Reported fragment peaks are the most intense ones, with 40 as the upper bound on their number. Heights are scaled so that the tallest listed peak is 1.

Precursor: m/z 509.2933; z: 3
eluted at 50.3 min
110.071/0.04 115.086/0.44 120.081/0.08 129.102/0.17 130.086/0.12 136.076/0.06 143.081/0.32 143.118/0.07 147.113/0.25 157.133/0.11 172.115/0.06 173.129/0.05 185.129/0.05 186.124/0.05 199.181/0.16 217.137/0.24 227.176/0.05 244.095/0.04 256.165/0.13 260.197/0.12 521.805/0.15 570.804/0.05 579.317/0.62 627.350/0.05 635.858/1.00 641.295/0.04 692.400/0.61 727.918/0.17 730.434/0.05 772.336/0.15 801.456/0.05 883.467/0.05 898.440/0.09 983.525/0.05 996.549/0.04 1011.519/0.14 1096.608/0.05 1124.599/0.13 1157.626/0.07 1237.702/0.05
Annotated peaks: 635.858: y11^2+; 579.317: y10^2+; 692.400: y12^2+; 115.086: a2; 143.081: b2; 147.113: y1; 129.102: y1-H2O; 727.918: y13^2+; 199.181: int(LL-CO); 521.805: y9^2+; 256.165: b3; 260.197: y2; 130.086: y1-NH3; 157.133: int(AL-CO); 1157.626: y10; 227.176: int(LL); 570.804: y10-NH3^2+; 627.350: y6-H2O; 185.129: int(AL); 801.456: y7; 244.095: int(DQ)
Candidate peptides:
  AALLDQIREGAQLK, probability 99%
Matched intensity: 76%; Bonds covered: 8 of 13; Observed mass: 1524.858 Da; Stretches of unproven order: Q6-I7, R8-Q12

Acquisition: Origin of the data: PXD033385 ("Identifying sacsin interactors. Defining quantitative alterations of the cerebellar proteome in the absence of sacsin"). The study's record names Homo sapiens and Mus musculus. Recorded for this sample: strain: C57BL/6; material: cerebellum; genotype: wild type; extract: whole tissue lysate (8 M urea); method: Orbitrap Exploris 480. Digestion was done with trypsin. Fragmentation = HCD.